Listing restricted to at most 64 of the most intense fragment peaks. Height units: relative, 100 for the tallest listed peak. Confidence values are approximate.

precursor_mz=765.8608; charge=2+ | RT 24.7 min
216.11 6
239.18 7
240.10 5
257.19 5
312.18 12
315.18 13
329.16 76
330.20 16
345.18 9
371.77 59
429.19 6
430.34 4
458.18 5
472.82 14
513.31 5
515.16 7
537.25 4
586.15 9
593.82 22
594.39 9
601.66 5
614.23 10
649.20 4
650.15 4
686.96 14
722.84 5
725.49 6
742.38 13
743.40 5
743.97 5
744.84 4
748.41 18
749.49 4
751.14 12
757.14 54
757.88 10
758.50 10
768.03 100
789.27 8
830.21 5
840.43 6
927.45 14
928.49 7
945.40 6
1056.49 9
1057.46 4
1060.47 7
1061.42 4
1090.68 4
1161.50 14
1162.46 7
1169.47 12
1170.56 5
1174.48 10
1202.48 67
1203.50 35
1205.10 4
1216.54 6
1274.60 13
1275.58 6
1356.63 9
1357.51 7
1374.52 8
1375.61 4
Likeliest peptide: SAGELESDRAGEPGR
Reliability: 0.99
Formula: C60H99N21O26
Monoisotopic mass: 1529.7070 Da
Error: +0.0 ppm
Share of listed intensity explained: 58%
Bonds covered: 10 of 14
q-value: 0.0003
Precursor neutral mass: 1529.707 Da
Stretches of unproven order: S1-A2, L5-E6, G11-E12, P13-G14
Fragment annotation:
216.11 → b3
312.18 → y3-NH3
329.16 → y3
345.18 → b4
371.77 → y7++
429.19 → y8++
472.82 → y9++
515.16 → y5
586.15 → y6
593.82 → y11++
686.96 → y13++
725.49 → y7-NH3
742.38 → y7
743.40 → y7 isotope
757.14 → prec-H2O++
789.27 → b8
840.43 → y8-NH3
927.45 → b9-H2O or y9-NH3
945.40 → b9
1056.49 → b11-NH3 or y10-NH3
1169.47 → y11-NH3
1170.56 → y11-NH3 isotope
1174.48 → a12
1202.48 → b12
1203.50 → b12 isotope
1356.63 → b14
1357.51 → b14 isotope

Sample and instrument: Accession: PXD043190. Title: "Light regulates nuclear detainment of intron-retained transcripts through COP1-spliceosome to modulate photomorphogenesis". Sample organism: Arabidopsis thaliana. Sample conditions: genotype: DCS5 overexpression (YFP tag); treatment: immunoprecipitation bait DCS5 (YFP tag). The peptides come from proteins digested with trypsin. Fragmentation was carried out by HCD, with Orbitrap Fusion as the instrument. Expect fragment mass errors of up to 0.5 m/z.